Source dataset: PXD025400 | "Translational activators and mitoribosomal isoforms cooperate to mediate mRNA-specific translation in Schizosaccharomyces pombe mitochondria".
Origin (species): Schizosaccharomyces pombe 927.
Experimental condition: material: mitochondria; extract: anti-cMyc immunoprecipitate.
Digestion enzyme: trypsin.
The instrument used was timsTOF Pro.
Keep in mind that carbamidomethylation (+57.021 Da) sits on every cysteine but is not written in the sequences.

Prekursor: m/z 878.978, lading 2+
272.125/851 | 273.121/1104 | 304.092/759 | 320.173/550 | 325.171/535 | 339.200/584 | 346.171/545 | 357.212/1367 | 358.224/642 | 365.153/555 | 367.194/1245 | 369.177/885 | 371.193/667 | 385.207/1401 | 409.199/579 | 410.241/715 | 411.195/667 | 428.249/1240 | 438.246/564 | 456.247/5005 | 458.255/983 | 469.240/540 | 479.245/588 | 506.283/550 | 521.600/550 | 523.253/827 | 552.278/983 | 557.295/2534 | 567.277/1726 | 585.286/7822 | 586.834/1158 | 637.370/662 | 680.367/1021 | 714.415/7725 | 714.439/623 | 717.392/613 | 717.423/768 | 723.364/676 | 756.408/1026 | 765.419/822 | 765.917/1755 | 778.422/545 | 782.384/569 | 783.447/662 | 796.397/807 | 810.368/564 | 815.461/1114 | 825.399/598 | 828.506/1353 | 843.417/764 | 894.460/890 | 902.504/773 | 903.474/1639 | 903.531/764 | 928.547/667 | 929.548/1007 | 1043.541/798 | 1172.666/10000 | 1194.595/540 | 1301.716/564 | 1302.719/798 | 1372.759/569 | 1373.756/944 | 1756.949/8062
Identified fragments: 272.13 -> b3, 357.21 -> a4, 367.19 -> b4-H2O, 385.21 -> b4, 428.25 -> a5, 456.25 -> b5, 557.30 -> a6, 567.28 -> b6-H2O, 585.29 -> b6, 586.83 -> y10^2, 714.42 -> y6, 778.42 -> y14-NH3^2, 928.55 -> y8, 1043.54 -> b10, 1172.67 -> y10, 1301.72 -> y11, 1302.72 -> y11 M+1, 1372.76 -> y12, 1373.76 -> y12 M+1, 1756.95 -> precursor
Candidate: SPSLAEPFTLPISEIR 0.90
Modifications: none; Monoisotopic mass: 1755.9407 Da; Share of listed intensity explained: 62%; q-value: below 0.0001; Taxon: Schizosaccharomyces pombe; Neutral mass: 1755.941 Da; Residues the ladder does not order: S1-S3, P7-F8, T9-L10, P11-R16